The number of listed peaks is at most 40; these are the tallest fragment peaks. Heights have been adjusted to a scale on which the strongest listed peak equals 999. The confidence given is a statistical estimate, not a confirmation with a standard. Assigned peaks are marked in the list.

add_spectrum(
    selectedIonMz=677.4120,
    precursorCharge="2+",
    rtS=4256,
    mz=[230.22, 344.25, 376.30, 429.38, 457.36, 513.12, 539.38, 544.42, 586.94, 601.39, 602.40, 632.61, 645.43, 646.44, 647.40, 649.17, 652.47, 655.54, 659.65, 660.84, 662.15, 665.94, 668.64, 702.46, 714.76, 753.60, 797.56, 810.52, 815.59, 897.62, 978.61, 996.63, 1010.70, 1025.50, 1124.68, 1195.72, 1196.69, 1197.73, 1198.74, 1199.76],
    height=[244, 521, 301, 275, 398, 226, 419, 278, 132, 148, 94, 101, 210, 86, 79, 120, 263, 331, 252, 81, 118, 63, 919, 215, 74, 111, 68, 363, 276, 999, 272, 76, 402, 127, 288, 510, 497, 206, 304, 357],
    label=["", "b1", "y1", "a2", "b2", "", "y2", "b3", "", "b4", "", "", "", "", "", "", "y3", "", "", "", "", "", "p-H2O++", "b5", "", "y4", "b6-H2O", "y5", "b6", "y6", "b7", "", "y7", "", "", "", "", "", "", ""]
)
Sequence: [+229.1629]-NISGTLYK[+229.1629] - 0.99
Theoretical neutral mass: 1352.8069 Da; Neutral mass: 1352.809 Da; Stretches of unproven order: none

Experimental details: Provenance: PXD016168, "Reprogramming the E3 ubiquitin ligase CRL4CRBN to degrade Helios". The specimen is from Homo sapiens. Sample conditions: run type: fraction series; strain: Jurkat; material: cells; health: T-cell acute lymphoblastic leukemia cell line; time: 4 hours; tmt channels: vehicle (DMSO) x3, ALV1 1 µM, ALV2 1 µM; fraction: 22. The peptides result from digestion with trypsin. Data were collected with CID fragmentation on Orbitrap Fusion Lumos. Fragment m/z values are accurate only to about 0.5.